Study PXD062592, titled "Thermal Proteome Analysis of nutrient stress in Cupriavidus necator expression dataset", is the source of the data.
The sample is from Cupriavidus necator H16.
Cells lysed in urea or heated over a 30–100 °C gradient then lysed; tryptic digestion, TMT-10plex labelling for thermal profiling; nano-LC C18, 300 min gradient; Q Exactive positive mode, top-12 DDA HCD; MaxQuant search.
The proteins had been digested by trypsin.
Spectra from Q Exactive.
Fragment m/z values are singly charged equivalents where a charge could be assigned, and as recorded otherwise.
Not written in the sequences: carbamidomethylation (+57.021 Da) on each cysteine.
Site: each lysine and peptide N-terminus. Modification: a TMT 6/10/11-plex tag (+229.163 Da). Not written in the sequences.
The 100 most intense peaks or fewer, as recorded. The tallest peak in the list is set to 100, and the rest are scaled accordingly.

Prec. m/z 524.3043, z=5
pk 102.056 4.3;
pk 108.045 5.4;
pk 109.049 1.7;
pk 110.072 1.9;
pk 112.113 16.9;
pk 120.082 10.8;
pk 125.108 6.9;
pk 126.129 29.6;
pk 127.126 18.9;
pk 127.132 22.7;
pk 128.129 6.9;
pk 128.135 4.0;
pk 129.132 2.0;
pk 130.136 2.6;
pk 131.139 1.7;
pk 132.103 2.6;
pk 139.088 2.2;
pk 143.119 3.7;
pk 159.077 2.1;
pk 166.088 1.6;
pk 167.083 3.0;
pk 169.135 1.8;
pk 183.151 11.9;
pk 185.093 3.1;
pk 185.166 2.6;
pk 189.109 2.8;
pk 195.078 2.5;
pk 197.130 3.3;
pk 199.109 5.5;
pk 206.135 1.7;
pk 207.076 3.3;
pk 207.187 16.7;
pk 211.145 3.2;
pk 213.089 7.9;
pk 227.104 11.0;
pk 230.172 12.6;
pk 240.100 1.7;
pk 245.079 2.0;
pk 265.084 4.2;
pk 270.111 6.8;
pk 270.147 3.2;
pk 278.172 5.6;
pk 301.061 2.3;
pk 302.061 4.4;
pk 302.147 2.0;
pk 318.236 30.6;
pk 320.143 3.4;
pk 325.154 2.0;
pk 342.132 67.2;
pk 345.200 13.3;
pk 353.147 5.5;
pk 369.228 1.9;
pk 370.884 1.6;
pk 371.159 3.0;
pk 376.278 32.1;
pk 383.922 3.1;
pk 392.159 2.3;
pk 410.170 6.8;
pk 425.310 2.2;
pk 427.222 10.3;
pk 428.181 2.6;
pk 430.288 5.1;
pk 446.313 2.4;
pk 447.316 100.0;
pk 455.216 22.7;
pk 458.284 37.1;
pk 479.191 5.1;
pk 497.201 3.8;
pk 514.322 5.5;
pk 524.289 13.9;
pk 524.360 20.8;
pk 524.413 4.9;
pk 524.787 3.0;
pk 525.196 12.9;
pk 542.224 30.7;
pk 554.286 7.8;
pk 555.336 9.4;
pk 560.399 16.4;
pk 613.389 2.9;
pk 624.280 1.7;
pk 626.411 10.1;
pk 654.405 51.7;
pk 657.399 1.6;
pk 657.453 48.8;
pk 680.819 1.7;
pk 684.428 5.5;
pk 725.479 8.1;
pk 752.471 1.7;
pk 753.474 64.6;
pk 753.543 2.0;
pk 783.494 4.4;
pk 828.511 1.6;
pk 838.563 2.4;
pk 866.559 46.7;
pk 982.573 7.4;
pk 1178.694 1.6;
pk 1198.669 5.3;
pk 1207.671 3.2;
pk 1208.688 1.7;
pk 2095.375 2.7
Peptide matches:
#1 DLPVVLPEDLVPDGTGNPLAK 0.99
Theoretical neutral mass: 2616.4780 Da | Matched intensity: 72% | Bonds covered: 12 of 20 | Protein: Leucine--tRNA ligase (leuS, Q0K707) | Position in protein: 935-955 | Protein's organism: Cupriavidus necator | Precursor neutral mass: 2616.485 Da | Order not shown by the fragments: P7-V11, P12-T15, G16-N17
Identified fragments:
mz,ion
447.32,y2
342.13,int(PED)
753.47,b5
654.41,b4
657.45,y4
866.56,b6
458.28,b2
376.28,y1
542.22,int(PDGTGN)
126.13,tag reporter
127.13,tag reporter
455.22,int(LPED)
127.13,tag reporter
560.40,y3
345.20,b1
230.17,whole tag
183.15,int(LP-CO)
227.10,int(PE)
626.41,a4
555.34,b3
725.48,a5
213.09,int(PD)
554.29,int(PEDLV)
128.13,tag reporter
270.11,int(PDG)
199.11,int(PE-CO)
1198.67,y10
430.29,a2
102.06,Imm-E
128.14,tag reporter
197.13,int(PV)
211.15,int(LP)
185.09,int(PD-CO)
371.16,int(PDGT)
428.18,int(PDGTG)
130.14,tag reporter
838.56,a6
159.08,int(GT)
245.08,int(ED)
129.13,tag reporter
169.14,int(PV-CO)
131.14,tag reporter
828.51,y6